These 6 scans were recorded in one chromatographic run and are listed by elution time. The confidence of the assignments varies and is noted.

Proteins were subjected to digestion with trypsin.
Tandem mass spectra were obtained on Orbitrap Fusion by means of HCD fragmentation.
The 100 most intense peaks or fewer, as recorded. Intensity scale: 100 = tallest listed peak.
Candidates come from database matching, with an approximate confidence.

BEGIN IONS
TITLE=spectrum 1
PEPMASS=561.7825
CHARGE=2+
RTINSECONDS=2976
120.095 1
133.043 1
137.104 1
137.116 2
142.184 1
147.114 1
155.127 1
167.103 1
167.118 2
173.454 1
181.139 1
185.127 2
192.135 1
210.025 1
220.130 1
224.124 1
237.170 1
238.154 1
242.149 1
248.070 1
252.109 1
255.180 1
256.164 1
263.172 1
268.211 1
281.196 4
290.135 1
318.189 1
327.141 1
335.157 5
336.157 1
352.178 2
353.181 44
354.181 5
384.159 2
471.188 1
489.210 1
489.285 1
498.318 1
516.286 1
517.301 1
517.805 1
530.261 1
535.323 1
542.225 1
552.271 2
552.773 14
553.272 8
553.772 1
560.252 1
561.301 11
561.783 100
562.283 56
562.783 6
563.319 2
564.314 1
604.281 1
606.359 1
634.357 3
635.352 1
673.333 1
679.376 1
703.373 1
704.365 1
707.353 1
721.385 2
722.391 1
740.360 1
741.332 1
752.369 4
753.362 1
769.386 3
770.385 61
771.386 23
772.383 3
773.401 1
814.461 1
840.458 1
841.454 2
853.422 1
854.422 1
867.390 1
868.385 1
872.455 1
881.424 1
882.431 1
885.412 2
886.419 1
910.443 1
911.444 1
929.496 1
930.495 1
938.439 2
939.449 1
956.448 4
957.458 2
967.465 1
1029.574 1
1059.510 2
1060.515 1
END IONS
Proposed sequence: unassigned

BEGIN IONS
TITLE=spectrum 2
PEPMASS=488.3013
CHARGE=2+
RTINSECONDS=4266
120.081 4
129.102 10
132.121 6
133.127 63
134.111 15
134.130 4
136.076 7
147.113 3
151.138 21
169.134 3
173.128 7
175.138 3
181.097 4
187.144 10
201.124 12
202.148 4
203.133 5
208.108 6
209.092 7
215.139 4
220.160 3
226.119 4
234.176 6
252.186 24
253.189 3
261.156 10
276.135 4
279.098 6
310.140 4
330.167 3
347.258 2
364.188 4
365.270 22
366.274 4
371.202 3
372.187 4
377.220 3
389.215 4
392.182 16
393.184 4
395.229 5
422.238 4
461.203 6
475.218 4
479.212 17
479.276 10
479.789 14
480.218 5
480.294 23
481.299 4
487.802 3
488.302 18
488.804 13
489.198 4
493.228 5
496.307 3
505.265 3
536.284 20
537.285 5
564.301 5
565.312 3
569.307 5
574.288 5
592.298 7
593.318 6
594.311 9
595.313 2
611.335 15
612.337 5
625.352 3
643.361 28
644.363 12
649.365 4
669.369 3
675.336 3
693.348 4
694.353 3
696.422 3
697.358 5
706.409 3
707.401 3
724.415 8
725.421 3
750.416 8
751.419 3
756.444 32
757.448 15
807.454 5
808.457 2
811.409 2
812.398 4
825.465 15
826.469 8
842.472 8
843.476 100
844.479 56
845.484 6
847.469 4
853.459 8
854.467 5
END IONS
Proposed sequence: K(+4)SLYDLTK(+4)
Conf.: confident
Calculated mass: 974.5888 Da
Peak labels: y1-H2O at 133.127, y1-NH3 at 134.111, y1-H2O+i at 134.130, immonium Y at 136.076, y1 at 151.138, internal SL-CO at 173.128, internal LT-CO at 187.144, internal SL at 201.124, b2-H2O at 202.148, b2-NH3 at 203.133, internal LT at 215.139, b2 at 220.160, y2-H2O at 234.176, y2 at 252.186, y2+i at 253.189, internal YD at 279.098, internal DLT at 330.167, y3-H2O at 347.258, internal SLY at 364.188, y3 at 365.270, y3+i at 366.274, internal LYD at 392.182, internal LYD+i at 393.184, y7²⁺ at 422.238, internal SLYD at 479.212, b4-NH3 at 479.276, precursor-NH3²⁺ at 479.789, internal SLYD+i at 480.218, y4 at 480.294, y4+i at 481.299, precursor²⁺ at 488.302, precursor²⁺+i at 488.804, internal YDLT at 493.228, b4 at 496.307, internal LYDL at 505.265, b5-H2O at 593.318, b5-NH3 at 594.311, b5-NH3+i at 595.313, b5 at 611.335, b5+i at 612.337, y5-H2O at 625.352, y5 at 643.361, y5+i at 644.363, a6 at 696.422, b6-H2O at 706.409, b6 at 724.415, b6+i at 725.421, y6 at 756.444, y6+i at 757.448, b7-H2O at 807.454, b7-H2O+i at 808.457, b7 at 825.465, b7+i at 826.469, y7 at 843.476, y7+i at 844.479, y7+2i at 845.484

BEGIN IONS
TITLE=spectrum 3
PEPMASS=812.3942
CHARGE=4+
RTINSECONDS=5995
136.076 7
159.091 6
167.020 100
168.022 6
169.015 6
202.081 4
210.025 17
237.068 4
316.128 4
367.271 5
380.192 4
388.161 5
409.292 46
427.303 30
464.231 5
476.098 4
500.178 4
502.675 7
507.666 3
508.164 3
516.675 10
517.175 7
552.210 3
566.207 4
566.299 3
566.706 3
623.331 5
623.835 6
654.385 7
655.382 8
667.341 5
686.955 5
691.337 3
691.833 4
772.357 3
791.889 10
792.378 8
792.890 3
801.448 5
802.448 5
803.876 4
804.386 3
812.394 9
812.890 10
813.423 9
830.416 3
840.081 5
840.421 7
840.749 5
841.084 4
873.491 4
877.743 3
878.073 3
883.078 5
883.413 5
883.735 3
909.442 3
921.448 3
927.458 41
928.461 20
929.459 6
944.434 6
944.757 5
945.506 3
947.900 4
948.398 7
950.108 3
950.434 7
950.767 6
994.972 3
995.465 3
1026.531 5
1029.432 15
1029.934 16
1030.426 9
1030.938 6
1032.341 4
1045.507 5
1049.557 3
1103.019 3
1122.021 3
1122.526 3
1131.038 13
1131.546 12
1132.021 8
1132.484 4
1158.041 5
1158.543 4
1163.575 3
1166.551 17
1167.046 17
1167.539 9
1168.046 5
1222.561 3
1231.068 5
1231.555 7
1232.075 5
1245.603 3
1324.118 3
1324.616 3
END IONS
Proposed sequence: ISRVEAEDVGVYYC(cam)AHNLELPYTFGGGTK isolated at M+1
Conf.: leaning
Peak labels: immonium Y at 136.076, y9²⁺ at 464.231, y6 at 566.299, y7 at 667.341, y8 at 830.416, y9-H2O at 909.442, y9 at 927.458, y9+i at 928.461, y9+2i at 929.459, y22-NH3²⁺ at 1222.561, y22²⁺ at 1231.068

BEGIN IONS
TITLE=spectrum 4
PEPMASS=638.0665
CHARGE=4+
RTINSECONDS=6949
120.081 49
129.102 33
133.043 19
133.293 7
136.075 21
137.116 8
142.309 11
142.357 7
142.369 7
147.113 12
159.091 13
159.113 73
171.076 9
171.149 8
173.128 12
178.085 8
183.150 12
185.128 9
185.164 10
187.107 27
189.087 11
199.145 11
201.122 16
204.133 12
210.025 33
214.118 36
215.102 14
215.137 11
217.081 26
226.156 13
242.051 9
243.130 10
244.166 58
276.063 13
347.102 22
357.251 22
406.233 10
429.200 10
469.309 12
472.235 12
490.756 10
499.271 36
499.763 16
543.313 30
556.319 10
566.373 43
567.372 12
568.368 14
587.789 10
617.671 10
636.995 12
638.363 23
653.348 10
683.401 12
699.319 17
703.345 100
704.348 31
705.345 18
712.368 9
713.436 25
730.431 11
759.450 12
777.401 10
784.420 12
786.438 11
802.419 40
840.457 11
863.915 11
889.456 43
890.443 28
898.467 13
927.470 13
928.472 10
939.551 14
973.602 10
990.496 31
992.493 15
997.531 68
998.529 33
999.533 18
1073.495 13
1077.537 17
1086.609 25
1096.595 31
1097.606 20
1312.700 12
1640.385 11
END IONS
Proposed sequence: VNLKLDQADVVDC(cam)STSVC(cam)GELPK isolated at M+2
Conf.: confident
Calculated mass: 2546.2356 Da
Peak labels: y1-H2O at 129.102, immonium C(cam) at 133.043, y1 at 147.113, b2 at 214.118, y2-H2O at 226.156, y2 at 244.166, internal C(cam)GE at 347.102, y3 at 357.251, b7²⁺ at 406.233, internal DVVD at 429.200, b9-NH3²⁺ at 490.756, b9²⁺ at 499.271, y5 at 543.313, b6 at 683.401, y6 at 703.345, y6+i at 704.348, y6+2i at 705.345, y7 at 802.419, y8 at 889.456, y9 at 990.496, b9 at 997.531, b9+i at 998.529, b9+2i at 999.533, y10 at 1077.537, b10 at 1096.595, b10+i at 1097.606

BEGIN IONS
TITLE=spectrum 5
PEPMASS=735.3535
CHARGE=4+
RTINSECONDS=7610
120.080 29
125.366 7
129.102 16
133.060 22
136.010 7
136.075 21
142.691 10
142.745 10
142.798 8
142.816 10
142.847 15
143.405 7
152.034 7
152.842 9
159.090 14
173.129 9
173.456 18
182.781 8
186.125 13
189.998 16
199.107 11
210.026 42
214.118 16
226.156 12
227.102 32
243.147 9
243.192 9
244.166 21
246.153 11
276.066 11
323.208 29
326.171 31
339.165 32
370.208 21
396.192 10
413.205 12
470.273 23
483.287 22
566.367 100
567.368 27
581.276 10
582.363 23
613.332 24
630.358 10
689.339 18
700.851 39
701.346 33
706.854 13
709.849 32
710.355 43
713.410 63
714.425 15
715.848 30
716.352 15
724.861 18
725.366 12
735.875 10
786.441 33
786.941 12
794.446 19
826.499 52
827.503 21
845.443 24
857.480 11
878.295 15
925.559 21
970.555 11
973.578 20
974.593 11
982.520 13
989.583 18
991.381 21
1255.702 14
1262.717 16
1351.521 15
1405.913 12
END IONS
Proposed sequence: DC(cam)GC(cam)KPC(cam)IC(cam)TVPEVSSVFIFP(ox)PKPK
Conf.: doubtful
Competing matches: DC(cam)GC(cam)KPC(cam)IC(cam)TVPEVSSVFIFPP(ox)KPK, doubtful
The fragments leave the site open.
Peak labels for the first candidate: immonium F at 120.080, y1-H2O at 129.102, y2-H2O at 226.156, y2 at 244.166, b2 at 276.066, y5 at 582.363, y14²⁺ at 794.446, b7 at 878.295, y8 at 989.583, b8 at 991.381, y11 at 1262.717, b11 at 1351.521

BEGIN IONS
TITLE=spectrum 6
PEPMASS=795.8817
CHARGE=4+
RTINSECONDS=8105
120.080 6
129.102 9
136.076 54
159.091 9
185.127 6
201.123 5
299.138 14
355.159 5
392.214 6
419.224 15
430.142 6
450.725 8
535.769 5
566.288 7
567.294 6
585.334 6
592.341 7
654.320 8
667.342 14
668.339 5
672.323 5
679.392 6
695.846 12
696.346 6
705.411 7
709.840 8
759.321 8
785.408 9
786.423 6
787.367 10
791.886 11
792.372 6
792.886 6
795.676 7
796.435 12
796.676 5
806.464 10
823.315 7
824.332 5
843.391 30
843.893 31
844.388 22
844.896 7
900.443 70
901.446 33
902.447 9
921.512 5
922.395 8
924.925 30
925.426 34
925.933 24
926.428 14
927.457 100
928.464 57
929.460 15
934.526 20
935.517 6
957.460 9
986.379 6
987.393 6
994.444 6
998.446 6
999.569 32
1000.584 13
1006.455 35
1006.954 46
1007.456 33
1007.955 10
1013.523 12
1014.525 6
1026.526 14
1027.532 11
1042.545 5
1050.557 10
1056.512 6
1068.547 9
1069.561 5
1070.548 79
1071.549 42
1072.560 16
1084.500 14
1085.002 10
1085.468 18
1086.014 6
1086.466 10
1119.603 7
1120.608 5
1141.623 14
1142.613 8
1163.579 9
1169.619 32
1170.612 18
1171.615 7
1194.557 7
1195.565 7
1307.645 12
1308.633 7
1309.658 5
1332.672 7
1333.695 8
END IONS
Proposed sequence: ISRVEAEDLGVYYCFQGSHVPYTFGGGTK
Conf.: confident
Calculated mass: 3179.5022 Da
Peak labels: immonium F at 120.080, y1-H2O at 129.102, immonium Y at 136.076, b2 at 201.123, y5 at 419.224, internal YYC at 430.142, b8²⁺ at 450.725, b10²⁺ at 535.769, y6 at 566.288, b5 at 585.334, y13²⁺ at 654.320, y7 at 667.342, y14-NH3²⁺ at 709.840, b7 at 785.408, y15²⁺ at 791.886, y16²⁺ at 843.391, y16²⁺+i at 843.893, y16²⁺+2i at 844.388, y16²⁺+3i at 844.896, b8 at 900.443, b8+i at 901.446, b8+2i at 902.447, y17²⁺ at 924.925, y17²⁺+i at 925.426, y17²⁺+2i at 925.933, y17²⁺+3i at 926.428, y9 at 927.457, y9+i at 928.464, y9+2i at 929.460, y18²⁺ at 1006.455, y18²⁺+i at 1006.954, y18²⁺+2i at 1007.456, y18²⁺+3i at 1007.955, b9 at 1013.523, b9+i at 1014.525, y10 at 1026.526, y10+i at 1027.532, b10 at 1070.548, b10+i at 1071.549, b10+2i at 1072.560, y20²⁺ at 1084.500, y20²⁺+i at 1085.002, a11 at 1141.623, y11 at 1163.579, b11 at 1169.619, b11+i at 1170.612, b11+2i at 1171.615, y13 at 1307.645, b12 at 1332.672